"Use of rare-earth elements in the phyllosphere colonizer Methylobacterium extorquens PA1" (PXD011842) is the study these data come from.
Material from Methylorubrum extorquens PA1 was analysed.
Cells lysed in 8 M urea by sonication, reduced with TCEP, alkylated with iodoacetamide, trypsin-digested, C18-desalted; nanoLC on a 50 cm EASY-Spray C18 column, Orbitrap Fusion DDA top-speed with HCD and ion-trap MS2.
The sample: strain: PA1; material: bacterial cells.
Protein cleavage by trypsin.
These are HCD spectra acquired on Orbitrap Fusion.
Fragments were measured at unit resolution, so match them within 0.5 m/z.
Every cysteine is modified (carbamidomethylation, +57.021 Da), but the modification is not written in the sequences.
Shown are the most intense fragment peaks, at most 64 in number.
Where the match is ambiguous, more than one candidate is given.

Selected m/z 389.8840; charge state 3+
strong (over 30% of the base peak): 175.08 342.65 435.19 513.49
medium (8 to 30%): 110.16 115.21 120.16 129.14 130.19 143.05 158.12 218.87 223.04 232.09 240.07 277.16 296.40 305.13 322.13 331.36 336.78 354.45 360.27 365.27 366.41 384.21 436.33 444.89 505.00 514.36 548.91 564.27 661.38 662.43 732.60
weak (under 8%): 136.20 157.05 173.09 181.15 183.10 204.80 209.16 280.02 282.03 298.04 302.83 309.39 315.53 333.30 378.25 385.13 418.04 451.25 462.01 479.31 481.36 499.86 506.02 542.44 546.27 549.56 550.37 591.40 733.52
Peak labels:
Imm-H: 110.16
Imm-F: 120.16
b2: 143.05
y1-H2O: 157.05
y1: 175.08
b4 2+: 218.87
b3: 280.02
b6 2+: 302.83
y2-NH3: 305.13
y2: 322.13
y5 2+: 331.36
y8 3+: 342.65
y3: 435.19
y7 2+: 444.89
y8 2+: 513.49
y4-H2O: 546.27
y9 2+: 548.91
y4: 564.27
y5: 661.38
Peptide call: AAHRAPELFR, probability 99%
Monoisotopic mass: 1166.6309 Da | Error: -0.6 ppm | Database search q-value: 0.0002 | Measured neutral mass: 1166.630 Da | Order taken from the database: none